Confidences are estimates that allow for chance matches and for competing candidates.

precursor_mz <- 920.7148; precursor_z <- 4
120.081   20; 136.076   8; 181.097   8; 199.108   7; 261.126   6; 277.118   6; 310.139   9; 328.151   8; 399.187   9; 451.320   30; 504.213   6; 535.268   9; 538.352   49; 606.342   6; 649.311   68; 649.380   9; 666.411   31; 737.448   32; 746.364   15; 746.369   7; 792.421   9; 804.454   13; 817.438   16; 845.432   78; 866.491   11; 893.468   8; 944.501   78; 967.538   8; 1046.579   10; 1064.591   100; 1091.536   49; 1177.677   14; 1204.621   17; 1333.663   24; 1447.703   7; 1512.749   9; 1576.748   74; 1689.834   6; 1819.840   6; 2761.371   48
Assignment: [TMTpro]-DDNPVVM[Oxidation]LENELM[Oxidation]YGVAFELPTEAQSK[TMTpro] (high)
Modifications: a TMTpro tag on the N-terminus, oxidation on M7, oxidation on M13 and a TMTpro tag on K27; Elemental formula: C149[13C]14H257N33[15N]4O54S2; Monoisotopic mass: 3678.8294 Da; Error: +0.2 ppm; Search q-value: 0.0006; Organism: Rattus norvegicus; Neutral mass: 3678.830 Da; Order not fixed by the main ion series: D1-D2, M13-E19
Fragment assignments: [(120.08, "imm. F"), (136.08, "imm. Y"), (181.10, "internal PT-H2O"), (199.11, "internal PT"), (261.13, "internal M[Oxidation]L"), (277.12, "internal FE"), (310.14, "internal PTE-H2O"), (328.15, "internal PTE"), (399.19, "internal PTEA"), (451.32, "y1"), (504.21, "internal M[Oxidation]LEN"), (535.27, "b2"), (538.35, "y2"), (649.31, "b3"), (649.38, "y3-NH3"), (666.41, "y3"), (737.45, "y4"), (746.36, "b4"), (817.44, "a5"), (845.43, "b5"), (866.49, "y5"), (944.50, "b6"), (967.54, "y6"), (1046.58, "y7-H2O"), (1064.59, "y7"), (1091.54, "b7"), (1177.68, "y8"), (1204.62, "b8"), (1333.66, "b9"), (1447.70, "b10"), (1512.75, "b11-CH4SO"), (1576.75, "b11"), (1689.83, "b12"), (1819.84, "b13-NH3")]

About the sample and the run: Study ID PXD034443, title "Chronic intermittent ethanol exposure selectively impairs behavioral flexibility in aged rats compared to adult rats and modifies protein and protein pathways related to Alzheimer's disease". The sample comes from Rattus norvegicus. Sample conditions: material: hippocampus; time: aged (70 weeks old at start); tmt mix: ethanol gavage and water gavage rats; fraction: 19. Proteins were proteolysed with trypsin. Run on Q Exactive HF.